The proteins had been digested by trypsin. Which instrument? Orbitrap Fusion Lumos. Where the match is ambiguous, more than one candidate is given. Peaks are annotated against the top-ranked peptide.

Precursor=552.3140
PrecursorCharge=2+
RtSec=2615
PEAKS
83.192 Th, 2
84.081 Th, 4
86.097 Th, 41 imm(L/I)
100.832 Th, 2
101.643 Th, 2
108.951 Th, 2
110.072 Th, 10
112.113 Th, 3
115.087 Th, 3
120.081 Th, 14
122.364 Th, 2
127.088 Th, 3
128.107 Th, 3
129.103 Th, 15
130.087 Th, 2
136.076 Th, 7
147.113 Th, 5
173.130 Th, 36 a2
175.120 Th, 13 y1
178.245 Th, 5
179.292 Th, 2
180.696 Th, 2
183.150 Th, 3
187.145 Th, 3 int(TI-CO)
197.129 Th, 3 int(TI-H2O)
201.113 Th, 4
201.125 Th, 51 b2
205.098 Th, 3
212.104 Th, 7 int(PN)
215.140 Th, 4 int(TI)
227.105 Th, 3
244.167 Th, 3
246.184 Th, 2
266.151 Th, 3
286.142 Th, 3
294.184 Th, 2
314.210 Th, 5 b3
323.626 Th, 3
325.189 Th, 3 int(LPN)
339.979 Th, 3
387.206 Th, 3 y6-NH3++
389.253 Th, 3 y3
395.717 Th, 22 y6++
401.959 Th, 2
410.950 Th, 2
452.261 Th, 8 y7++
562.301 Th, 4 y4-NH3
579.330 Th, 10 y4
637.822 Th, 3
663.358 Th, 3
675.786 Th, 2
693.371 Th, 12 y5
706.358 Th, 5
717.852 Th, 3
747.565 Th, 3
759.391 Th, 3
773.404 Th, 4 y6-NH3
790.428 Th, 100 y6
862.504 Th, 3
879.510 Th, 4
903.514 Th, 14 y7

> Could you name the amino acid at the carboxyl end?
The residue is arginine (R).

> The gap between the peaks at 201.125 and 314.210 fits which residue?
Subtraction gives 113.085, which matches the residue mass of leucine or isoleucine (L/I) (113.084).

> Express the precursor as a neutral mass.
The value is 1102.613 Da, the product of (m/z − 1.00728) and 2.

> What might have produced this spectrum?
SLLPNW(+3.99)TIR (high)

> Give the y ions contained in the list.
y1, y3, y4, y5, y6 and y7.

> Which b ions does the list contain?
b2 and b3.

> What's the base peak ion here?
Peak m/z 790.428 -> y6: the last 6 residues (PNWTIR), charge 1+.